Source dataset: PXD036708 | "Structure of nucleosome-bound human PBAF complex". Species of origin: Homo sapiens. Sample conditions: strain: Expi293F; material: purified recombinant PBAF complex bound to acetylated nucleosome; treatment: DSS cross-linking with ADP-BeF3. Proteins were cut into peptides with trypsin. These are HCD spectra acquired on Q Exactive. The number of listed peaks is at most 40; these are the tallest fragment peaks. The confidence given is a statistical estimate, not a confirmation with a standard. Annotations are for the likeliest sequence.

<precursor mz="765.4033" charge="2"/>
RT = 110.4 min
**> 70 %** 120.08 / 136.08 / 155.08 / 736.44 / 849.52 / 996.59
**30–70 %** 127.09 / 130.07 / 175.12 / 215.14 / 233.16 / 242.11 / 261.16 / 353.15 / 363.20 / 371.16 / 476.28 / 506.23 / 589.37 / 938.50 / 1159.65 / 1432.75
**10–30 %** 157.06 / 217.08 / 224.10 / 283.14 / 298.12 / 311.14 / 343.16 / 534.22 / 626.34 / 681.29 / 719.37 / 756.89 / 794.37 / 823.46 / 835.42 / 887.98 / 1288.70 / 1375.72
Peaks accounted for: immonium F = 120.08, a2 = 127.09, immonium Y = 136.08, b2 = 155.08, y1 = 175.12, internal SE = 217.08, b3-H2O = 224.10, internal FI-CO = 233.16, b3 = 242.11, internal FI = 261.16, internal YF-CO = 283.14, internal YF = 311.14, a4 = 343.16, b4-H2O = 353.15, y3 = 363.20, b4 = 371.16, y4 = 476.28, a5 = 506.23, b5 = 534.22, y5 = 589.37, b6 = 681.29, y6 = 736.44, p-NH3++ = 756.89, b7 = 794.37, y7 = 849.52, y8 = 996.59, y9 = 1159.65, y10 = 1288.70, y11 = 1375.72, y12 = 1432.75
Putative peptide: PGSEYFIFLLSTR - 99%
Precursor error: -0.3 ppm | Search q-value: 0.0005 | Protein: SWI/SNF-related matrix-associated actin-dependent regulator of chromatin subfamily A member 4 (SMARCA4, P51532) | Observed mass: 1528.792 Da | Cleavage: one end was not made by the enzyme